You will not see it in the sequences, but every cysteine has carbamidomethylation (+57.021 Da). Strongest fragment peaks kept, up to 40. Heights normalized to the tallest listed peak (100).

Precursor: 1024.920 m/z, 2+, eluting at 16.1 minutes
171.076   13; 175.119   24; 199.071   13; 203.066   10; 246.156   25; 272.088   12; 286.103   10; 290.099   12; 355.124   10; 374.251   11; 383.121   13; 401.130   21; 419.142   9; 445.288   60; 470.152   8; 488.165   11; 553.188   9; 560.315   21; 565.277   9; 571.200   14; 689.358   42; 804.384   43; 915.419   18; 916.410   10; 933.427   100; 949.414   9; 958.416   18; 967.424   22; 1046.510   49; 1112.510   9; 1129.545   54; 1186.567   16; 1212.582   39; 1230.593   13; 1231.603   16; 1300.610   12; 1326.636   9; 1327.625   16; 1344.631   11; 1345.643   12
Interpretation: ESSDSTNTT[Phospho]IEDEDAKAR [95%]
Modified residues: phosphorylation on T9; Intensity explained: 73%; Protein: Calcium/calmodulin-dependent protein kinase type II subunit beta (Camk2b, P28652); Position in protein: 393-410; Neutral mass: 2047.825 Da; Order not shown by the fragments: E1-D4, S5-T9
Ions assigned:
  175.12 y1
  246.16 y2
  374.25 y3
  445.29 y4
  560.32 y5
  689.36 y6
  804.38 y7
  933.43 y8
  1046.51 y9
  419.14 b4
  915.42 y8-H2O
  1129.55 y10-H3PO4
  565.28 y10-H3PO4++
  1230.59 y11-H3PO4
  1344.63 y12-H3PO4
  199.07 b2-H2O
  286.10 b3-H2O
  401.13 b4-H2O
  488.17 b5-H2O
  203.07 internal SD
  272.09 internal SSD-H2O
  290.10 internal SSD
  1231.60 y11-H3PO4 M+1
  1345.64 y12-H3PO4 M+1

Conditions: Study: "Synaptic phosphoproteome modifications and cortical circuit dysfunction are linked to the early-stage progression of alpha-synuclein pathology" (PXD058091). Sample: Mus musculus. Conditions of this sample: strain: C57; material: sensorimotor cortex homogenate; treatment: monomeric alpha-synuclein (control); time: 3 months post-injection; extract: phosphopeptide enrichment (PolyMAC). The digesting enzyme was trypsin. MS instrument: Orbitrap Fusion Lumos | fragmentation: HCD.